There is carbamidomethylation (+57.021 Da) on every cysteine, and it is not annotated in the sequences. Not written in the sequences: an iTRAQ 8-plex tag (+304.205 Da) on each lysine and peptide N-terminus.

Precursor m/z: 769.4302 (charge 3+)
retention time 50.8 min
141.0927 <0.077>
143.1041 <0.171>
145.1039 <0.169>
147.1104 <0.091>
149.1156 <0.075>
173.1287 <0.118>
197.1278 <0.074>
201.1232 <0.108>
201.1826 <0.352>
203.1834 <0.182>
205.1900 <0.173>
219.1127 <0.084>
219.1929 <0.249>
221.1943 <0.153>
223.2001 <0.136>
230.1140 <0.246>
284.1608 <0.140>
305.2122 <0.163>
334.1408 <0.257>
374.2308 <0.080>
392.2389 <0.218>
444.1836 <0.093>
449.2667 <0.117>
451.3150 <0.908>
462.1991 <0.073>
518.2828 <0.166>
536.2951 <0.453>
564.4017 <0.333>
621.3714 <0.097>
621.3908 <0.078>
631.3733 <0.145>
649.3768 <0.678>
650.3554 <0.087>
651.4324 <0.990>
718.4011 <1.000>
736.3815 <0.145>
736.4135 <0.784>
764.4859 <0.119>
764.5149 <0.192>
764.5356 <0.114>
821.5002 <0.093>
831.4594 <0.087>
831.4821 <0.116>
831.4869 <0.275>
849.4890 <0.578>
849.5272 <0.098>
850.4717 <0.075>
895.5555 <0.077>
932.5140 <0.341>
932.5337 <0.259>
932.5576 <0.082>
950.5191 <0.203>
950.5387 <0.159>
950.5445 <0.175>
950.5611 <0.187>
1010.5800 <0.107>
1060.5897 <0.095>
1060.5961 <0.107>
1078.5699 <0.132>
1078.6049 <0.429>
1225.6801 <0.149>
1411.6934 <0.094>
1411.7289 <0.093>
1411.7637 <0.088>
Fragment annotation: 718.4011 is b5-18, 651.4324 is y3, 451.3150 is y1, 736.4135 is b5, 649.3768 is b4, 849.4890 is b6, 536.2951 is b3, 1078.6049 is b8, 564.4017 is y2, 831.4869 is b6-18, 932.5337 is b7-18, 334.1408 is internal FAD, 230.1140 is internal TQ, 392.2389 is b1, 764.5149 is y4, 950.5445 is b7, 518.2828 is b3-18, 305.2122 is whole tag, 1225.6801 is b9, 631.3733 is b4-18, 173.1287 is internal SL-28, 449.2667 is b2, 201.1232 is internal SL, 1060.5961 is b8-18, 1010.5800 is y6, 821.5002 is a6, 1411.7289 is b11, 219.1127 is internal FA, 895.5555 is y5, 462.1991 is internal QFAD
Call: SGSLSLTQFADMISLK (confidence 0.99)
Mods: only the fixed ones; Chemical formula: C88[13C]14H172N24[15N]2O31S; Precursor mass error: -5.4 ppm; Intensity explained: 67%; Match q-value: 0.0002; Species: Felis catus; Order not fixed by the main ion series: none

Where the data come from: Biological source: Felis catus. Recorded for this sample: time: 7 days post-infection. Digested with trypsin. Spectra were acquired on TripleTOF 5600.